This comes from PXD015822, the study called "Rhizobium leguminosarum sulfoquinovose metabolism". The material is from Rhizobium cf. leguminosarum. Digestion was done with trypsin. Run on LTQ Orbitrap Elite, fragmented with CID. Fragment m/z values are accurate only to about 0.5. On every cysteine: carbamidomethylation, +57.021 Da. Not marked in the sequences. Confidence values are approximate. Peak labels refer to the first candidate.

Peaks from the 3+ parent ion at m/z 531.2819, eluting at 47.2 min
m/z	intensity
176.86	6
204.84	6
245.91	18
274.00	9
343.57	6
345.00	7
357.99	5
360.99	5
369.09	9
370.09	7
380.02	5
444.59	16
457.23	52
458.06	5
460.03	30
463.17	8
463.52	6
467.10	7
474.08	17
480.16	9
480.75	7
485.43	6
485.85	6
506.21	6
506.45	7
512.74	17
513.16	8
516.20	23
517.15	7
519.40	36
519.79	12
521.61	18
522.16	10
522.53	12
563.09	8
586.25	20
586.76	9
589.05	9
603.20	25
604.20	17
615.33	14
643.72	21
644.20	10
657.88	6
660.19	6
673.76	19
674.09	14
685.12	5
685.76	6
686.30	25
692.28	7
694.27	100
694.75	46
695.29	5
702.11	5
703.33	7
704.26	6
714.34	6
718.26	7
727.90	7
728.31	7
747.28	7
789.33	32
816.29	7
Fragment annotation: 516.20 -> y5 | 615.33 -> y6 | 686.30 -> y7 | 521.61 -> y10++ | 586.25 -> y11++ | 643.72 -> y12++ | 694.27 -> y13++ | 660.19 -> b6-H2O | 444.59 -> b8-H2O++ | 480.16 -> b9-H2O++ | 517.15 -> y5 M+1
Leading candidate: GFTDEKVEAVNAALK
Assignment confidence: confident, 99%
Chemical formula: C70H114N18O24 | Monoisotopic mass: 1590.8253 Da | Intensity explained: 30% | Backbone bonds with an ion: 7 of 14 | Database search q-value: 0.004